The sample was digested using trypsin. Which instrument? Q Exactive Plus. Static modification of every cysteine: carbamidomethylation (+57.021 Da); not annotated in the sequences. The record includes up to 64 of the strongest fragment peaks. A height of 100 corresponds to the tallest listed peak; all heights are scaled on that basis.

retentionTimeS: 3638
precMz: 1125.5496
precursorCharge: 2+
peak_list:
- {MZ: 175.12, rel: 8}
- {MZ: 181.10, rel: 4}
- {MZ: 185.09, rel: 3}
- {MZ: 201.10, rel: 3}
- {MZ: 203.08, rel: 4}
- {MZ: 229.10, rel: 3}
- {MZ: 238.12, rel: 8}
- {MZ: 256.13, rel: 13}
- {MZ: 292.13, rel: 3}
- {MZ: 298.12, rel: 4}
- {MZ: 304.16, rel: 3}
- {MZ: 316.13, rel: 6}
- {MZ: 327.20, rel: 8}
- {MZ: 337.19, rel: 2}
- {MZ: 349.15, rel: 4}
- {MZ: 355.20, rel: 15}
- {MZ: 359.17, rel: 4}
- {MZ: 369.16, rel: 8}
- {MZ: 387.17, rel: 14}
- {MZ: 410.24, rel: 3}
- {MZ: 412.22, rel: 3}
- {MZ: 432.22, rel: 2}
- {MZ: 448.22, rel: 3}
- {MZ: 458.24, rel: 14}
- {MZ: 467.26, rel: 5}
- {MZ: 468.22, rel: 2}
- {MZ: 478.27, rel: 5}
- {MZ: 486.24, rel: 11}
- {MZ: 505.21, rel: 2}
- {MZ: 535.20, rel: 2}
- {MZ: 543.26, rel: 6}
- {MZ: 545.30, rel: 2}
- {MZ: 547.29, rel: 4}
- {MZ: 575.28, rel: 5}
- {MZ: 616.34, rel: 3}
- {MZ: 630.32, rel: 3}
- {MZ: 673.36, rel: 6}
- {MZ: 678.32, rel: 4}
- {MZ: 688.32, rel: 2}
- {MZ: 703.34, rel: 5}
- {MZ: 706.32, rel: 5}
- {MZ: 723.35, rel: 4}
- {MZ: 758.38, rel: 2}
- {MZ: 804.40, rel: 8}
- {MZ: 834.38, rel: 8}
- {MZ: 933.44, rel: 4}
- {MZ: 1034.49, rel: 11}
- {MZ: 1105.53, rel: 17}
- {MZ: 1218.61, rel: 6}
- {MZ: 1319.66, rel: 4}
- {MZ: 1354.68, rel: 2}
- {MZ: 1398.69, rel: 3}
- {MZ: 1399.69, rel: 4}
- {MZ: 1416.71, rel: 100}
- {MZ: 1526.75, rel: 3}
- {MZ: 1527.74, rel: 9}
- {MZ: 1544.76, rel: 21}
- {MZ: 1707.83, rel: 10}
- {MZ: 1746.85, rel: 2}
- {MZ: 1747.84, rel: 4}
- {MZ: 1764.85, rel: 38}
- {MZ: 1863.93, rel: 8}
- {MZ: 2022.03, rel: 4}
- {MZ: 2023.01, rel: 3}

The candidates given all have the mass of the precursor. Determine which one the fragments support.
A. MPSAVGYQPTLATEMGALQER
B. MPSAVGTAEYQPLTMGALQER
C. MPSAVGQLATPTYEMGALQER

A

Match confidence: 99%
Peak labels: 1416.71 [y13], 1764.85 [y16], 1544.76 [y14], 1105.53 [y10], 355.20 [int PSAV], 458.24 [a5], 387.17 [b4], 256.13 [int PSA], 486.24 [b5], 1034.49 [y9], 1707.83 [y15], 1527.74 [y14-NH3], 238.12 [int PSA-H2O], 834.38 [b8], 175.12 [y1], 804.40 [y7], 1863.93 [y17], 369.16 [b4-H2O], 673.36 [y6], 1218.61 [y11], 316.13 [b3], 543.26 [b6], 706.32 [b7], 575.28 [int PSAVGY], 359.17 [a4], 933.44 [y8], 298.12 [b3-H2O], 1319.66 [y12], 678.32 [a7], 1399.69 [y13-NH3], 349.15 [int GYQ], 1747.84 [y16-NH3], 185.09 [int PS], 1526.75 [y14-H2O], 412.22 [int PSAVG], 1398.69 [y13-H2O], 616.34 [y5], 292.13 [int YQ], 201.10 [a2], 304.16 [y2], 229.10 [b2], 468.22 [b5-H2O], 545.30 [y4], 688.32 [b7-H2O], 432.22 [y3], 1746.85 [y16-H2O]